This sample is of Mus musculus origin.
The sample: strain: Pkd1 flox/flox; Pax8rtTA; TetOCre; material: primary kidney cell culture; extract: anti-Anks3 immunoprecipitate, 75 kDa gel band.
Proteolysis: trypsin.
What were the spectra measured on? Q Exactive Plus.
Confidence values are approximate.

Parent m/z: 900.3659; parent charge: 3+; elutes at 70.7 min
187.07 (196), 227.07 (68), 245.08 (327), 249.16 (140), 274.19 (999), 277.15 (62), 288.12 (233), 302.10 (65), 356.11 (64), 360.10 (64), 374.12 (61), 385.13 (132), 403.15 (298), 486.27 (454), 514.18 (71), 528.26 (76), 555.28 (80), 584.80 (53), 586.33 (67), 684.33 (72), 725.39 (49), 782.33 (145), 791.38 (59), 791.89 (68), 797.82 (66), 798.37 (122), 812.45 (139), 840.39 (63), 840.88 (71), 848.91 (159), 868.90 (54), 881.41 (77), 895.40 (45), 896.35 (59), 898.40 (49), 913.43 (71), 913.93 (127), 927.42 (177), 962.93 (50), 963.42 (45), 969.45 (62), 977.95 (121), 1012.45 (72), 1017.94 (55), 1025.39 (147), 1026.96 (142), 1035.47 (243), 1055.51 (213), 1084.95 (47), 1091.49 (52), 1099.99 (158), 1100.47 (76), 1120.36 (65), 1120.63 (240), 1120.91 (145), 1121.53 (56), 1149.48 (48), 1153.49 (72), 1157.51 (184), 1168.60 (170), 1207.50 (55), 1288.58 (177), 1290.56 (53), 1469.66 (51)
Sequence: TGEDEDEEDNDALLKENES[+79.9663]PDVR
Match probability: 99%
PTMs: phosphorylation on S19; Formula: C104H164N29O53P; Mass error: -0.3 ppm; Intensity explained: 68%; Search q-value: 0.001; Protein: THO complex subunit 1 (Thoc1, Q8R3N6); Protein positions: 542-564; Species: Mus musculus; Precursor neutral mass: 2698.076 Da
Peaks accounted for: 274.19 [y2]; 486.27 [y4]; 245.08 [ED internal]; 403.15 [b4]; 1035.47 [y18-H3PO4++]; 288.12 [b3]; 1055.51 [y9-H3PO4]; 187.07 [GE internal]; 1157.51 [y20-H3PO4++]; 927.42 [y8-H3PO4]; 1168.60 [y10-H3PO4]; 848.91 [y15-H3PO4++]; 1099.99 [y19-H3PO4++]; 1025.39 [y8]; 385.13 [b4-H2O]; 913.93 [y16-H3PO4++ M+1]; 798.37 [y7-H3PO4]; 977.95 [y17-H3PO4++]; 555.28 [y5-H3PO4]; 528.26 [y9-H3PO4++]; 1153.49 [y9]; 684.33 [y6-H3PO4]; 913.43 [y16-H3PO4++]; 514.18 [b5-H2O]; 227.07 [ED-H2O internal]; 302.10 [GED internal]; 356.11 [EDE-H2O internal]; 360.10 [DED internal]; 840.39 [y14++]; 374.12 [EDE internal]; 896.35 [y7]; 1017.94 [y17-H2O++]; 584.80 [y10-H3PO4++]